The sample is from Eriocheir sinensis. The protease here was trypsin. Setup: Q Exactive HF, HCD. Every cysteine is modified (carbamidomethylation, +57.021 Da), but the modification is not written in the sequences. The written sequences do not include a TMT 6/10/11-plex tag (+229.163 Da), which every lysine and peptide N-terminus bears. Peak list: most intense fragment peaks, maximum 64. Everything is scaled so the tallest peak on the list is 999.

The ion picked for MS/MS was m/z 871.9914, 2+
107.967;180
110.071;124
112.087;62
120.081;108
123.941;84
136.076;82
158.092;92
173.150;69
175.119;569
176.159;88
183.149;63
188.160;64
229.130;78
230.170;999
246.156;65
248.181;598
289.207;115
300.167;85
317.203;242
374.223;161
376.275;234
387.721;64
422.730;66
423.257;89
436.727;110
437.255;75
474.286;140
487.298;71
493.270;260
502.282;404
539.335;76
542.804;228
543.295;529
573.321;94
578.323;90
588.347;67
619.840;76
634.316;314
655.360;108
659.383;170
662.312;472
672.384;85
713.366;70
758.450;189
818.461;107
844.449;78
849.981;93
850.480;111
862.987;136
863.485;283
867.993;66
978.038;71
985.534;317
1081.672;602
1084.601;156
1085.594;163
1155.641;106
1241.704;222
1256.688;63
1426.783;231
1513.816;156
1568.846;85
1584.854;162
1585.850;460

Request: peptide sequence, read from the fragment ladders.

Charge 2+ and m/z 871.9914 put the neutral mass of the precursor at 1741.968 Da.

From the C-terminus, the y series, with water plus one proton (19.018) as its origin:
y1 175.119: +156.101 = R
y2 246.156: +71.037 = A
y 487.298: +241.142 = a gap consistent with L/I + Q
y 588.347: +101.049 = T
y 659.383: +71.036 = A
y 758.450: +99.067 = V
y 1081.672: +323.222 = unidentified residues
y 1241.704: +160.032 = C(+57.02)
Remainder from the last y ion to MH+: 501.27 = unidentified residues

b series read N-terminus first; origin at a proton (1.007):
b1 317.203: +316.196 = S with the terminal +229.16
b2 374.223: +57.020 = G
b3 502.282: +128.059 = Q
b4 662.312: +160.030 = C(+57.02)
b 985.534: +323.222 = unidentified residues
b 1084.601: +99.067 = V
b 1155.641: +71.040 = A
b 1256.688: +101.047 = T
b 1426.783: +170.095 = a gap consistent with A + V, or G + L/I
Remaining mass between the last b ion and MH+ - H2O: 298.18 = unidentified residues

Across the two ladders, b 1426.783 to the complement of y 246.156: 71.04 = A

Putting the steps together: SGQC{323.222}VAT{170.095}AAR. This is not a full sequence.

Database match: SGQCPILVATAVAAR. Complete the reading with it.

The gap of 323.222 is PIL, calculated 323.221.
The gap of 170.095 is AV, calculated 170.106.
Its calculated mass is 1741.971 Da, and the precursor gives 1741.968.

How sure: 0.99
Identified fragments:
y(1) 175.12
y(2) 246.16
y(5) 487.30
y(6) 588.35
y(7) 659.38
y(8) 758.45
y(11) 1081.67
y(12) 1241.70
b(1) 317.20
b(2) 374.22
b(3) 502.28
b(4) 662.31
b(7) 985.53
b(8) 1084.60
b(9) 1155.64
b(10) 1256.69
b(12) 1426.78
y(1)-NH3 158.09
y(2)-NH3 229.13
y(3)-NH3 300.17
a(1) 289.21
a(3) 474.29
a(4) 634.32
parent-H2O^2+ 862.99
parent-NH3^2+ 863.49
immonium R-NH3 112.09
tag ion 230.17